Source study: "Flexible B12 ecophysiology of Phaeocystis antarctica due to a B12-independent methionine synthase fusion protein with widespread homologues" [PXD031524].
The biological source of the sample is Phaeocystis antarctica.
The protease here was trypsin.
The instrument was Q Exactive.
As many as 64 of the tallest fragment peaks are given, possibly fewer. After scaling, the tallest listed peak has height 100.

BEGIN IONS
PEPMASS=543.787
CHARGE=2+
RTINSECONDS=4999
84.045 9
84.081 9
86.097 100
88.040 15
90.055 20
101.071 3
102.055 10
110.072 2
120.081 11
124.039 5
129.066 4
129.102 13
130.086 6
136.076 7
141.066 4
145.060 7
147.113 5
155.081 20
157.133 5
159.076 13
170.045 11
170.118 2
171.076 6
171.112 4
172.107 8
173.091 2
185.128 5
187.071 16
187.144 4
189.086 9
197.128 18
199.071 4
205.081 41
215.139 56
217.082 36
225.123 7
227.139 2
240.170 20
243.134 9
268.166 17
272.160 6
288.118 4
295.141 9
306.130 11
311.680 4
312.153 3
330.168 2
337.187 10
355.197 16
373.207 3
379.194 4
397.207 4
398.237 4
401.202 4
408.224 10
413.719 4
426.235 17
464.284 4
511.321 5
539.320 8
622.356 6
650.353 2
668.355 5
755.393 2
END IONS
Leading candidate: ELPGISALTDA
P(correct): 99%
Other possibilities: none
PTMs: none; Chemical formula: C47H79N11O18; Monoisotopic mass: 1085.5605 Da; Backbone bonds with an ion: 6 of 10; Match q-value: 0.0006; From protein: Phosphoglycerate kinase (PANT1444_LOCUS7628, A0A7S0HER1); Observed mass: 1085.559 Da; Order taken from the database: E1-L2, P3-G4, I5-A7
Fragment matches: 90.055 = y_1, 205.081 = y_2, 306.130 = y_3, 243.134 = b_2, 397.207 = b_4, 668.355 = b_7, 187.071 = y_2-H2O, 288.118 = y_3-H2O, 401.202 = y_4-H2O, 225.123 = b_2-H2O, 379.194 = b_4-H2O, 650.353 = b_7-H2O, 102.055 = a_1, 215.139 = a_2, 141.066 = int(SA-H2O), 155.081 = int(PG), 157.133 = int(AL-CO), 159.076 = int(SA), 171.112 = int(GI), 185.128 = int(AL), 189.086 = int(TD-CO), 199.071 = int(TD-H2O), 217.082 = int(TD), 268.166 = int(LPG), 272.160 = int(ISA), 312.153 = int(LTD-H2O), 330.168 = int(LTD), 355.197 = int(PGIS), 373.207 = int(SALT), 426.235 = int(PGISA), 539.320 = int(PGISAL), 84.045 = imm E-H2O, 86.097 = imm L/I, 88.040 = imm D